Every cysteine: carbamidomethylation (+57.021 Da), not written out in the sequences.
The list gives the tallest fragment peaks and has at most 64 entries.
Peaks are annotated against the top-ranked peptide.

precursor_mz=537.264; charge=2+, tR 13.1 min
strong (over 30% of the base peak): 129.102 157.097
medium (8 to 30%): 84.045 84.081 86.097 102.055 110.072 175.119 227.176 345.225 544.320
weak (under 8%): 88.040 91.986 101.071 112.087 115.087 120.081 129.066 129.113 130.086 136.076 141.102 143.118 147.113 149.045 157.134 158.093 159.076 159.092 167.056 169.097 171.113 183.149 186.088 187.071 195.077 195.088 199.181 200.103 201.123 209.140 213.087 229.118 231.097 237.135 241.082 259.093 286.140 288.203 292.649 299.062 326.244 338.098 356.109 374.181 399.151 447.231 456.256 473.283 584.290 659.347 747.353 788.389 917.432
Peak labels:
175.12	y1 +R
288.20	y2 +L
345.23	y3 +G
473.28	y4 +Q
544.32	y5 +A
659.35	y6 +D
788.39	y7 +E
917.43	y8 +E
157.10	b2 +GV
286.14	b3 +E
158.09	y1-NH3
456.26	y4-NH3
129.10	a2
143.12	internal GL-CO
159.08	internal DA-CO
171.11	internal GL
186.09	internal QG
187.07	internal DA
200.10	internal AQ
201.12	internal VE-CO
229.12	internal VE
231.10	internal EE-CO
241.08	internal EE-H2O
259.09	internal EE
84.05	immonium E-H2O
86.10	immonium L/I
88.04	immonium D
101.07	immonium Q
102.06	immonium E
112.09	immonium R-NH3
129.11	immonium R
Candidate peptides:
1. GVEEDAQGLR	high
Modified residues: none; Molecular formula: C43H72N14O18; Intensity explained: 73%; Bond coverage: 8 of 9; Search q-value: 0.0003; Neutral mass: 1072.513 Da

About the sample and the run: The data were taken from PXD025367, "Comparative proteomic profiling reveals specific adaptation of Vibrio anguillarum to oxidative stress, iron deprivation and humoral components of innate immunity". Sample species: Vibrio anguillarum. Proteins were cut into peptides with trypsin. Note that the data were acquired on Q Exactive with HCD fragmentation.